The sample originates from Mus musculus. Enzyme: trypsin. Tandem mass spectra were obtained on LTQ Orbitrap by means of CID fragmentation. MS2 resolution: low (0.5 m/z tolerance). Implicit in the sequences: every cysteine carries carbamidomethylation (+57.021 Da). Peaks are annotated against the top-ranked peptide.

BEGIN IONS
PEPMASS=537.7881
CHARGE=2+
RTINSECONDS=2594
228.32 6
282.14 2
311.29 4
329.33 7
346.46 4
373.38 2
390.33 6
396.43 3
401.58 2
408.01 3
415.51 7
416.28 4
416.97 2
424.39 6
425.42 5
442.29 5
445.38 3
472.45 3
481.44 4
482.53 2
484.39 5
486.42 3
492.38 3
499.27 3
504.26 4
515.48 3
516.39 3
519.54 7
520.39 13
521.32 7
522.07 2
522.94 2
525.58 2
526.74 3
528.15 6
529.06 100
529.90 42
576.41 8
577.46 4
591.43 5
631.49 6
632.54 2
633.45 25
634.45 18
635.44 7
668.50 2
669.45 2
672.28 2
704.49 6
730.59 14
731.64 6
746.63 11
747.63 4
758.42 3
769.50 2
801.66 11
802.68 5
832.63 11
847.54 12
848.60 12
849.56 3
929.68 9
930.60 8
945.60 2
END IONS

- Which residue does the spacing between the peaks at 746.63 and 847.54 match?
  Spacing 100.91 -> threonine (T), residue mass 101.05.

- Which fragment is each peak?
  529.06 is precursor-H2O²⁺ | 633.45 is y5 | 847.54 is y7 | 746.63 is y6 | 576.41 is y4 | 329.33 is b3 | 390.33 is y3 | 228.32 is b2 | 442.29 is b4 | 747.63 is y6 M+1 | 311.29 is b3-H2O | 769.50 is b7-NH3 | 668.50 is b6-NH3 | 373.38 is y3-NH3

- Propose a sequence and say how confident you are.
  INTLGWTNR, probability 99%

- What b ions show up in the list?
  b2, b3 and b4.

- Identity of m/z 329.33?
  The peak at m/z 329.33 is assigned to b3, which represents the first 3 residues (INT), charge 1+.